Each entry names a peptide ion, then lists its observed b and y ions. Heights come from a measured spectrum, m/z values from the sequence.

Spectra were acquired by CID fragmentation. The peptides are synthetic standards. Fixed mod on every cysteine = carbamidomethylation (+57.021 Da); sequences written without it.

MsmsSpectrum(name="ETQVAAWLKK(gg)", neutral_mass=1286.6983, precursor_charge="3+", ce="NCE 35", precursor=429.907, peaks={195.129: (10, "y2^2"), 231.098: (20, "b2"), 251.671: (10, "y3^2"), 261.156: (20, "y1"), 344.711: (190, "y4^2"), 359.156: (110, "b3"), 380.229: (250, "y5^2"), 389.251: (40, "y2"), 415.748: (999, "y6^2"), 465.282: (170, "y7^2"), 502.335: (50, "y3"), 529.262: (50, "b5"), 688.414: (40, "y4"), 759.451: (10, "y5")})

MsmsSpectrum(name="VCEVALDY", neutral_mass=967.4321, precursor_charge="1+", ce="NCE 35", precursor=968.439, peaks={389.149: (250, "b3"), 481.229: (30, "y4"), 488.217: (220, "b4"), 559.254: (300, "b5"), 580.298: (80, "y5"), 672.339: (969, "b6"), 709.340: (50, "y6"), 787.365: (999, "b7"), 869.371: (10, "y7")})

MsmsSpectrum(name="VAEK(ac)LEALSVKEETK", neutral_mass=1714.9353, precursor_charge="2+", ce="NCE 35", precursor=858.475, peaks={248.160: (50, "y2"), 300.155: (110, "b3"), 377.203: (40, "y3"), 467.266: (20, "y8^2"), 470.261: (150, "b4"), 506.246: (180, "y4"), 541.808: (20, "b10^2"), 567.306: (10, "y10^2"), 583.345: (130, "b5"), 623.848: (30, "y11^2"), 634.341: (340, "y5"), 670.377: (70, "b12^2"), 708.901: (350, "y12^2"), 712.388: (120, "b6"), 733.409: (190, "y6"), 734.898: (50, "b13^2"), 773.422: (420, "y13^2"), 783.425: (210, "b7"), 785.422: (50, "b14^2"), 808.941: (220, "y14^2"), 820.441: (849, "y7"), 896.509: (250, "b8"), 933.525: (490, "y8"), 983.541: (30, "b9"), 1004.562: (699, "y9"), 1082.609: (30, "b10"), 1133.605: (999, "y10"), 1210.704: (20, "b11"), 1246.689: (589, "y11"), 1339.747: (130, "b12"), 1416.794: (60, "y12"), 1468.789: (360, "b13"), 1545.837: (30, "y13"), 1569.837: (70, "b14")})